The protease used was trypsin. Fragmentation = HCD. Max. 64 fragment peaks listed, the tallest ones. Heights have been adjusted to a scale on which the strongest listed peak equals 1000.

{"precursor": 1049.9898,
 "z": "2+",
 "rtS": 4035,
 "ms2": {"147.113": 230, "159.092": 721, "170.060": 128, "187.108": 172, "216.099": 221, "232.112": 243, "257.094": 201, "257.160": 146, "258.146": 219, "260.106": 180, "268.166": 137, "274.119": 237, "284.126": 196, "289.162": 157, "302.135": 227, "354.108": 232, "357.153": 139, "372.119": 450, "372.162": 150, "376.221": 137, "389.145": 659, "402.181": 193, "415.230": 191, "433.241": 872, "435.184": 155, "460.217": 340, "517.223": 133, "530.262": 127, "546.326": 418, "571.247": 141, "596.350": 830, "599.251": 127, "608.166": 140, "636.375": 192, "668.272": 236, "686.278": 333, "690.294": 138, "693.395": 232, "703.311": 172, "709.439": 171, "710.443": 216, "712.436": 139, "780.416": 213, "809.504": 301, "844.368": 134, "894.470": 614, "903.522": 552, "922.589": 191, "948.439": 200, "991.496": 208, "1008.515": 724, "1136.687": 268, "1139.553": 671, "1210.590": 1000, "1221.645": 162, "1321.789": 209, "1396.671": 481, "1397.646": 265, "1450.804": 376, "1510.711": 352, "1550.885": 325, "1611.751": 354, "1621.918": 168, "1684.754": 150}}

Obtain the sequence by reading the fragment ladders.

The precursor sits at m/z 1049.9898 with charge 2+, so the neutral mass is 2097.965 Da.

y series, read from the C-terminus, starting from water plus a proton (19.018):
y1 147.113: +128.095 = K
y3 376.221: +229.108 = perhaps Q + T (order unknown)
y4 433.241: +57.020 = G
y5 546.326: +113.085 = L/I
y6 693.395: +147.069 = F
y? 894.470: +201.075 = perhaps N + S (order unknown)
y? 1008.515: +114.045 = N
y? 1139.553: +131.038 = M
y? 1210.590: +71.037 = A
y? 1396.671: +186.081 = W
y? 1510.711: +114.040 = N
y? 1611.751: +101.040 = T
Step from the final y ion to the whole peptide (MH+): 487.22 = an open gap

b ladder, starting at 1.007 for a proton, read from the N-terminus:
b2 274.119: +273.112 = perhaps C(+57.02) + L/I, or S + W (order unknown)
b3 389.145: +115.026 = D
b? 703.311: +314.166 = perhaps K + W (order unknown)

Given the precursor mass, the b ion at 389.145 and the y ion at 1611.751 break bonds that are 99.08 apart: V

Reading, N- to C-terminus: [273.112 Da]DVTNWAMN[201.075 Da]FLG[229.108 Da]K (unresolved stretches are given as masses). Leu and Ile weigh the same, so both are written L.

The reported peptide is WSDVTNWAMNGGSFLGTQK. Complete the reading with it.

273.112 Da is WS, whose residues add up to 273.111.
201.075 Da is GGS, whose residues add up to 201.075.
229.108 Da is TQ, whose residues add up to 229.106.
The peptide's calculated mass is 2097.958 Da.

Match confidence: 99%
Peak labels: 147.113 y1, 159.092 immonium W, 216.099 int TN, 257.160 y2-H2O, 258.146 y2-NH3, 274.119 b2, 284.126 int SDV-H2O, 302.135 int SDV, 376.221 y3, 389.145 b3, 415.230 y4-H2O, 433.241 y4, 546.326 y5, 571.247 b5-H2O, 686.278 b6-NH3, 693.395 y6, 703.311 b6, 894.470 y9, 948.439 y18-NH3 2+, 1008.515 y10, 1139.553 y11, 1210.590 y12, 1396.671 y13, 1510.711 y14, 1611.751 y15